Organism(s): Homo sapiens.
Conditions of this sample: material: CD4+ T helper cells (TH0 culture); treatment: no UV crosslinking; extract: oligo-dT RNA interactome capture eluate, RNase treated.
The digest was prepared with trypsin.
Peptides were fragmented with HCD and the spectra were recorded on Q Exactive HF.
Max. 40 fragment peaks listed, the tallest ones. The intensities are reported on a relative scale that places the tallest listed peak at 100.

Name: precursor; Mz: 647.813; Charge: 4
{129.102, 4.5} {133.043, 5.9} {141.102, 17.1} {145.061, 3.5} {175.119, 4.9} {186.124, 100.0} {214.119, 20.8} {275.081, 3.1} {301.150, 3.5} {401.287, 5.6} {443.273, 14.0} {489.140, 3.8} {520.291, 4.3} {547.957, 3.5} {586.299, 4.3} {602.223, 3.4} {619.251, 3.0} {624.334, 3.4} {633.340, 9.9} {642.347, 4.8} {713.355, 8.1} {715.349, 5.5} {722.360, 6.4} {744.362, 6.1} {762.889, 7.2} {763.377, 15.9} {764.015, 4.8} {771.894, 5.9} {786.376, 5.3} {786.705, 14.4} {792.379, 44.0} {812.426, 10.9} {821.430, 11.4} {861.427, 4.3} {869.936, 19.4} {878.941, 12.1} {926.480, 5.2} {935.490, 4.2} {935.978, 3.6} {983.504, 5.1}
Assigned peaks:
a2: 186.124
y21+++: 792.379
b2: 214.119
y15-H2O++: 869.936
y7++: 443.273
y15++: 878.941
y14++: 821.430
y14-H2O++: 812.426
y11-H2O++: 633.340
y12-H2O++: 713.355
y13-H2O++: 762.889
y12++: 722.360
y19+++: 744.362
imm(C(cam)): 133.043
y13++: 771.894
y3: 401.287
y18+++: 715.349
y16-H2O++: 926.480
y17-H2O++: 983.504
y1: 175.119
y11++: 642.347
y15+++: 586.299
y9-H2O++: 520.291
y16++: 935.490
y14+++: 547.957
internal SG: 145.061
b3: 301.150
internal C[Carbamidomethyl]N: 275.081
Peptide matches: {"[Carbamidomethyl]-GVSGSC[Carbamidomethyl]NIDVVC[Carbamidomethyl]PEGDGRRDIIR": "65%"}
Observed mass: 2587.223 Da